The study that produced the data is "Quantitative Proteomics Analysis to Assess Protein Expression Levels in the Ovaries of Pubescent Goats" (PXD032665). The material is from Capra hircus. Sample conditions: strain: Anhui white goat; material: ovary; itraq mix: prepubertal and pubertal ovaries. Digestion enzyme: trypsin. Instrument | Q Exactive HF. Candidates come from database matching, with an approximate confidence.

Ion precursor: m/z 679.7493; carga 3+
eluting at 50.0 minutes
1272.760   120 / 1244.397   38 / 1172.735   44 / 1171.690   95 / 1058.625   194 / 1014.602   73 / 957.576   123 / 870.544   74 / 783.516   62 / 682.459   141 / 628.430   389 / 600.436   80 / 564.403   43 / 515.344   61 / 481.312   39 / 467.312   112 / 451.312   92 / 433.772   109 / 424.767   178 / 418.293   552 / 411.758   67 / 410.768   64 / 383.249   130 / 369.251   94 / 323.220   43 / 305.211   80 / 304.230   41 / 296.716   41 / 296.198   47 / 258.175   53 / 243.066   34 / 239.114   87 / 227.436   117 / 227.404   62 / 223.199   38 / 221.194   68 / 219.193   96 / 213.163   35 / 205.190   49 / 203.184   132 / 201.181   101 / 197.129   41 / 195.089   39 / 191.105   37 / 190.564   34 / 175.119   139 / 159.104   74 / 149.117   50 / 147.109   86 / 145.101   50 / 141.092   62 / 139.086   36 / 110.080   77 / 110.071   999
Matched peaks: 175.119: y1 +R, 682.459: y6, 783.516: y7 +T, 870.544: y8 +S, 957.576: y9 +S, 1058.625: y10 +T, 1171.690: y11 +L, 1272.760: y12 +T, 418.293: b1 +[iTRAQ8plex]-L, 515.344: b2 +P, 628.430: b3 +L, 383.249: b4^2 +H, 433.772: b5^2 +T, 424.767: b5-H2O^2, 481.312: b6-H2O^2, 600.436: a3, 197.129: internal PV, 239.114: internal HT, 296.198: internal PVV, 110.071: imm(H), 305.211: tag ion
Likeliest peptide: [iTRAQ8plex]-LPLHTLTSSTPVVLVR
Confidence in the match: 0.99
Alternatives: none
Mods: an iTRAQ 8-plex tag on the N-terminus
Cleavages seen: 11 of 15
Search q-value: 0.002
Taxon: Capra hircus
Residues the ladder does not order: P11-V15